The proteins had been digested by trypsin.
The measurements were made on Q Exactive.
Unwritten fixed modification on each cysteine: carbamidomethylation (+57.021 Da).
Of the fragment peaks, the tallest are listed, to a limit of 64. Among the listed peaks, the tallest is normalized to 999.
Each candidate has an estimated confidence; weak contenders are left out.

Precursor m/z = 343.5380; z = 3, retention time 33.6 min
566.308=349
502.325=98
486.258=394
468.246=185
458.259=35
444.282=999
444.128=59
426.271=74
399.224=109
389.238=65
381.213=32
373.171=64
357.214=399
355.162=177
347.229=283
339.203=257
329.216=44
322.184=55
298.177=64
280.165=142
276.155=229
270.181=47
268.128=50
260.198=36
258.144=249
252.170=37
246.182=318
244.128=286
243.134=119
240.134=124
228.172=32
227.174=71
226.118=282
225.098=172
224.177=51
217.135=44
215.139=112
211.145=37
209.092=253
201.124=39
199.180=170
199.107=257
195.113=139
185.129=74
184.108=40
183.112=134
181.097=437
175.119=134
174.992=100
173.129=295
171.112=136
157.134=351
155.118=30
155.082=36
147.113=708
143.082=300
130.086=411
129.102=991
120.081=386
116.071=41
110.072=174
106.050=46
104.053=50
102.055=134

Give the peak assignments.
147.113 y1 +K | 246.182 y2 +V | 347.229 y3 +T | 444.282 y4 +P | 244.128 b2 +DK | 357.214 b3 +I | 486.258 b4 +E | 129.102 y1-H2O | 130.086 y1-NH3 | 228.172 y2-H2O | 426.271 y4-H2O | 226.118 b2-H2O | 339.203 b3-H2O | 468.246 b4-H2O | 329.216 a3 | 458.259 a4 | 280.165 internal-VPT-H2O | 298.177 internal-VPT | 102.055 immonium E

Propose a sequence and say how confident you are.
DKIEVPTVK (99%)